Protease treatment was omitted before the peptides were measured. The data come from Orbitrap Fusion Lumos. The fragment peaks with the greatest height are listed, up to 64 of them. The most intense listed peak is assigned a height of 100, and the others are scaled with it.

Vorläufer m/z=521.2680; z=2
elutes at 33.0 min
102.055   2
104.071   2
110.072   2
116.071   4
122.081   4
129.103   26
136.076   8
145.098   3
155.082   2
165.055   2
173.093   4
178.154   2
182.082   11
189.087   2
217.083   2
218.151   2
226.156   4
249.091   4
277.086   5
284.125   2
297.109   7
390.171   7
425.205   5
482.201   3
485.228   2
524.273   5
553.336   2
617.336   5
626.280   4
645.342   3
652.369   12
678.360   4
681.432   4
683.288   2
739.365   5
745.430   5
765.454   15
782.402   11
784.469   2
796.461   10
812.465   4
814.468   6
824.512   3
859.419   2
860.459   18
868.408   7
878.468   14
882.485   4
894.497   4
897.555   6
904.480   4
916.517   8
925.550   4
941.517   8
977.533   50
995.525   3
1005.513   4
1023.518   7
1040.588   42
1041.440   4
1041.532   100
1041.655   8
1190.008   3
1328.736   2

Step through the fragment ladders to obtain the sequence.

With m/z 521.2680 and charge 2+, the precursor has a neutral mass of 1040.521 Da.

The y series goes from the C-terminus, and its starting value is water plus a proton (19.018):
y1 182.082: +163.064 = Y
y2 297.109: +115.027 = D
y3 425.205: +128.096 = K
y4 524.273: +99.068 = V
y5 652.369: +128.096 = K
y6 765.454: +113.085 = L/I
y7 894.497: +129.043 = E
MH+ exceeds the last y ion by 147.03, corresponding to M(+15.99)

Here is the b series, read from the N-terminus and starting from a proton (1.007):
b2 277.086: +276.079 = possibly E + M(+15.99)
b3 390.171: +113.085 = L/I
b5 617.336: +227.165 = possibly K + V
b6 745.430: +128.094 = K
b7 860.459: +115.029 = D
Gap between the last b ion and the whole peptide (MH+, less water): 163.06 = Y

Peptide: M(ox)EIKVKDY | calculated mass: 1040.521 Da. The masses do not tell L from I, so that choice is not read from the ladders.

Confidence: very high
Assigned peaks:
102.055	immonium E
136.076	immonium Y
182.082	y1
249.091	a2
277.086	b2
297.109	y2
390.171	b3
425.205	y3
524.273	y4
553.336	b5-64
617.336	b5
652.369	y5
681.432	b6-64
745.430	b6
765.454	y6
796.461	b7-64
860.459	b7
894.497	y7
1041.532	parent